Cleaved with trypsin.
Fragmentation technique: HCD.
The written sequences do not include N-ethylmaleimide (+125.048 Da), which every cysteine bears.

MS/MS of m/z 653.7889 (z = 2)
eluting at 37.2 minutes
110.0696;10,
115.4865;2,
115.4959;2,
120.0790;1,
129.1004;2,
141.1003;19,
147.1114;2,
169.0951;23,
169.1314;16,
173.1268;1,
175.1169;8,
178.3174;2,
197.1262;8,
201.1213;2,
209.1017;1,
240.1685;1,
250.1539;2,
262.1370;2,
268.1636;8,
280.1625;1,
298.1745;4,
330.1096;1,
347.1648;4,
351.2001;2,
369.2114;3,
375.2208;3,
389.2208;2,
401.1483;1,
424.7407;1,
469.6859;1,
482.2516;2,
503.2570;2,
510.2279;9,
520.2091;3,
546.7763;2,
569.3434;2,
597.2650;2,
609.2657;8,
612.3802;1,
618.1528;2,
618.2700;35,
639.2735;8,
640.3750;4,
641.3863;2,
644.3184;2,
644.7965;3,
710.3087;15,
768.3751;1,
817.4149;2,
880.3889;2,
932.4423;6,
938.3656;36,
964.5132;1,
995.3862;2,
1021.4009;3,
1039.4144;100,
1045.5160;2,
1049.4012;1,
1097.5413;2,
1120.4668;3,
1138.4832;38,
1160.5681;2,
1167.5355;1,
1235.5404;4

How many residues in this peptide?
Residues: 11.

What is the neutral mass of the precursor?
The neutral mass is 1305.563 Da, from (m/z − 1.00728) × 2.

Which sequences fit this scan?
- APVTCAEYGDR - 0.99

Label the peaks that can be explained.
175.1169 → y1
347.1648 → y3
510.2279 → y4
639.2735 → y5
710.3087 → y6
938.3656 → y7
469.6859 → y7 2+
1039.4144 → y8
520.2091 → y8 2+
1138.4832 → y9
1235.5404 → y10
618.2700 → y10 2+
169.0951 → b2
268.1636 → b3
369.2114 → b4
597.2650 → b5
1021.4009 → y8-H2O
1120.4668 → y9-H2O
609.2657 → y10-H2O 2+
250.1539 → b3-H2O
351.2001 → b4-H2O
141.1003 → a2
240.1685 → a3
169.1314 → internal PV-CO
173.1268 → internal VT-CO
197.1262 → internal PV
201.1213 → internal VT
280.1625 → internal PVT-H2O
298.1745 → internal PVT
330.1096 → internal TC
401.1483 → internal TCA

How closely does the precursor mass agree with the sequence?
Theoretical m/z 653.7903; mass error -2.1 ppm.